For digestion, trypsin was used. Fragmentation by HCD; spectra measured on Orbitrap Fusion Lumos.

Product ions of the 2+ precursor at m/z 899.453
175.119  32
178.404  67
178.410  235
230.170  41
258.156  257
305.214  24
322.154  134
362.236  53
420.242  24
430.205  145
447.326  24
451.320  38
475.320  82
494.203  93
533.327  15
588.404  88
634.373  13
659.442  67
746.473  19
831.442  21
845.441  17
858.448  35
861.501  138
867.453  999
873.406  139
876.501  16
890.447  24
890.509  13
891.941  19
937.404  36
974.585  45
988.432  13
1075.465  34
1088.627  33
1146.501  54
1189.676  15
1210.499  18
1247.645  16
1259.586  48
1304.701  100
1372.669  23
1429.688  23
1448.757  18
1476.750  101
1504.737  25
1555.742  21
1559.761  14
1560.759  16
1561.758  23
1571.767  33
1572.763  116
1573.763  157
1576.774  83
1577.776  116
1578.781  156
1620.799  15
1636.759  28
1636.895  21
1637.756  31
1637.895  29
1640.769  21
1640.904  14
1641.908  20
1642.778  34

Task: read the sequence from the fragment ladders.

Since the precursor at m/z 899.453 has charge 2+, its neutral mass is 1796.891 Da.

y ladder as read from the C-terminus, with water plus a proton (19.018) as the base:
y1 175.119: +156.101 = R
y2 322.154: +147.035 = M(+15.99)
y4 494.203: +172.049 = a gap that fits D + G (order open)
y? 937.404: +443.201 = a gap that this step does not resolve
y? 1210.499: +273.095 = a gap that fits C(+57.02) + L/I, or S + W (order open)
Difference between MH+ and the last y ion: 587.40 = a gap that this step does not resolve

b series (read from the N-terminus; start 1.007, a proton):
b1 362.236: +361.229 = G with the terminal +304.21
b2 475.320: +113.084 = L/I
b3 588.404: +113.084 = L/I
b4 659.442: +71.038 = A
b5 746.473: +87.031 = S
b6 861.501: +115.028 = D
b7 974.585: +113.084 = L/I
b8 1088.627: +114.042 = N
b9 1189.676: +101.049 = T
b10 1304.701: +115.025 = D
b12 1476.750: +172.049 = a gap that fits D + G (order open)
Subtracting water and the last b ion from MH+: 303.14 = a gap that fits M(+15.99) + R (order open)

From these steps alone: [TMTpro]-GLLASDLNTD<gap 172.049>M[Oxidation]R. Any L could be I.

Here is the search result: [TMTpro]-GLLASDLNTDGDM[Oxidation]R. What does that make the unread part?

172.049 Da is GD, whose residues add up to 172.048.
The peptide's calculated mass is 1796.890 Da.

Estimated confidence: 0.99
Identified fragments: 175.119 is y1; 258.156 is y2-CH4SO; 305.214 is tag ion; 322.154 is y2; 362.236 is b1; 430.205 is y4-CH4SO; 447.326 is a2; 475.320 is b2; 494.203 is y4; 588.404 is b3; 659.442 is b4; 746.473 is b5; 861.501 is b6; 867.453 is p-CH4SO++; 873.406 is y8-CH4SO; 890.447 is p-H2O++; 937.404 is y8; 974.585 is b7; 988.432 is y9-CH4SO; 1075.465 is y10-CH4SO; 1088.627 is b8; 1146.501 is y11-CH4SO; 1189.676 is b9; 1210.499 is y11; 1259.586 is y12-CH4SO; 1304.701 is b10; 1372.669 is y13-CH4SO; 1448.757 is a12; 1476.750 is b12